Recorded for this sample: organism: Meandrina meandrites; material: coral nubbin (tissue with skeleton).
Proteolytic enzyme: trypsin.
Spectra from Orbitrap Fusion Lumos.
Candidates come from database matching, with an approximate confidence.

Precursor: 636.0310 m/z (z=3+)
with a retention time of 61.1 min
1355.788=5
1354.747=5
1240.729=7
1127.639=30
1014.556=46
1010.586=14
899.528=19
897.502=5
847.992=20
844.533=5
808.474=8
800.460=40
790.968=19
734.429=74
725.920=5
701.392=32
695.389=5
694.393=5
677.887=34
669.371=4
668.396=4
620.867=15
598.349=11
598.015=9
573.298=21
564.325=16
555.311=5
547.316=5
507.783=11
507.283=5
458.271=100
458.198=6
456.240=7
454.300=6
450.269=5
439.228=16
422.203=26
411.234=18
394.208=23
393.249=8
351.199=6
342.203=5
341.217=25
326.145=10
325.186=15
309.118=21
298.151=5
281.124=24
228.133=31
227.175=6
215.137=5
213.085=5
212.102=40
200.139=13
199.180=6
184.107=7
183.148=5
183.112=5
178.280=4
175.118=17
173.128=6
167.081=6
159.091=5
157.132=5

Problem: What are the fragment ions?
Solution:
* 175.118 = y1
* 458.271 = y4
* 573.298 = y5
* 701.392 = y6
* 351.199 = y6++
* 800.460 = y7
* 899.528 = y8
* 450.269 = y8++
* 1014.556 = y9
* 507.783 = y9++
* 1127.639 = y10
* 564.325 = y10++
* 1240.729 = y11
* 620.867 = y11++
* 677.887 = y12++
* 734.429 = y13++
* 790.968 = y14++
* 847.992 = y15++
* 598.015 = y16+++
* 212.102 = b3
* 326.145 = b4
* 439.228 = b5
* 669.371 = y12-NH3++
* 725.920 = y13-NH3++
* 309.118 = b4-NH3
* 422.203 = b5-NH3
* 184.107 = a3
* 298.151 = a4
* 411.234 = a5
* 199.180 = internal-II-CO
* 200.139 = internal-NI-CO
* 213.085 = internal-DP
* 227.175 = internal-II
* 228.133 = internal-NI
* 325.186 = internal-PNI
* 341.217 = internal-NII
* 342.203 = internal-LLD
* 454.300 = internal-IINL
* 598.349 = y16+++ M+1

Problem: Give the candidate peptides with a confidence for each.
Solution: {"GGPNIINLLDVVKDPVSR": "99%"}